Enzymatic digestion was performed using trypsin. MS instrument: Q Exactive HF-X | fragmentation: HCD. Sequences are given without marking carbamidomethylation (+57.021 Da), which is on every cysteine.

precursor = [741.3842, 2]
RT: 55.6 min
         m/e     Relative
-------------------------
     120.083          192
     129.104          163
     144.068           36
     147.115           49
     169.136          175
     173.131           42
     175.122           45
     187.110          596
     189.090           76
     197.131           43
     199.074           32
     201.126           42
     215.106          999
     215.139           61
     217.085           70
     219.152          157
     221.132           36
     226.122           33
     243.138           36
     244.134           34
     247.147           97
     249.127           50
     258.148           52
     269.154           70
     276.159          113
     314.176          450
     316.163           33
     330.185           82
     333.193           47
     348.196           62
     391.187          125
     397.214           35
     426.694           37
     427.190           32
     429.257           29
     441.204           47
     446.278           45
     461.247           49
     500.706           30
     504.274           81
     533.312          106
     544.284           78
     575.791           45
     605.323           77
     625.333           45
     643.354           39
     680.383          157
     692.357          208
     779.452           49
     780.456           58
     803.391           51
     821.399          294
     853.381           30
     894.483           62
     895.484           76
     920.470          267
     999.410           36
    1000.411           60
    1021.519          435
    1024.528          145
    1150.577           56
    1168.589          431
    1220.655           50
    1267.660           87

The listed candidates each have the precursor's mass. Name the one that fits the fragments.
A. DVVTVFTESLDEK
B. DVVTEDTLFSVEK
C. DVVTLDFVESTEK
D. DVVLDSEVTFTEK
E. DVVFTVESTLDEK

E

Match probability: 99%
Matched peaks:
ion	m/z
y1	147.115
y2	276.159
y3	391.187
y4	504.274
y5	605.323
y6	692.357
y7	821.399
y8	920.470
y9	1021.519
y10	1168.589
y11	1267.660
b2	215.106
b3	314.176
b4	461.247
y1-H2O	129.104
y2-H2O	258.148
y7-H2O	803.391
y10-H2O	1150.577
y10-H2O²⁺	575.791
y11-H2O²⁺	625.333
b5-H2O	544.284
b6-H2O	643.354
a2	187.110
internal-TV-CO	173.131
internal-ST	189.090
internal-ES-H2O	199.074
internal-TV	201.126
internal-ES	217.085
internal-VF-CO	219.152
internal-FT-CO	221.132
internal-VF	247.147
internal-FT	249.127
internal-VFT-H2O	330.185
internal-VFT	348.196
immonium F	120.083